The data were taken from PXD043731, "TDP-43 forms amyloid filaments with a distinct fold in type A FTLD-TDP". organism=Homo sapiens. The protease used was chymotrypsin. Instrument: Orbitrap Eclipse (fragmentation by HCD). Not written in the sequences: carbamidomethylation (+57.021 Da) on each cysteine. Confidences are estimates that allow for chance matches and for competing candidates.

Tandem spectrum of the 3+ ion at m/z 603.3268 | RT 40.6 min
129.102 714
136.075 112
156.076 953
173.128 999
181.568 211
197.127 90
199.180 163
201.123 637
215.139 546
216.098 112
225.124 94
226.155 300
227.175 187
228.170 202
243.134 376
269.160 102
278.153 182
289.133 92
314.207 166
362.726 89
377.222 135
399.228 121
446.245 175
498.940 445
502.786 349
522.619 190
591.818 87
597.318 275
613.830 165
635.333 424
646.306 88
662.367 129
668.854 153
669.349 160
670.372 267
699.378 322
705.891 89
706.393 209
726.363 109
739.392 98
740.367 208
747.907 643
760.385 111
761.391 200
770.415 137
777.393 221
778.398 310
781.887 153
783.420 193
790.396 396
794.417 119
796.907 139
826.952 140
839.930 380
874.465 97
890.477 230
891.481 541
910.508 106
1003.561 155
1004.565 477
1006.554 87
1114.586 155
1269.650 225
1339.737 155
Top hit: ELAPKSGNTGELRSVIH
Confidence: near certain, 99%
Could also be: nothing close
Modifications: none
Chemical formula: C77H130N24O26
Precursor mass error: -0.1 ppm
Protein: Gamma-interferon-inducible protein 16 (IFI16, Q16666)
Protein positions: 739-755
Organism: Homo sapiens
Residues whose order the peaks leave open: E1-L2, G7-T9, G10-E11, L12-V15
What each peak is: 156.076 y1 | 747.907 y14^2 | 215.139 a2 | 498.940 y14^3 | 635.333 y12^2 | 243.134 b2 | 699.378 y13^2 | 597.318 precursor-18^3 | 1269.650 y12 | 783.420 y15^2 | 522.619 y15^3 | 668.854 b13-17^2 | 826.952 b16^2 | 770.415 b15^2 | 910.508 y8 | 269.160 y2 | 739.392 y14-17^2 | 225.124 b2-18 | 362.726 y6^2 | 591.818 y11^2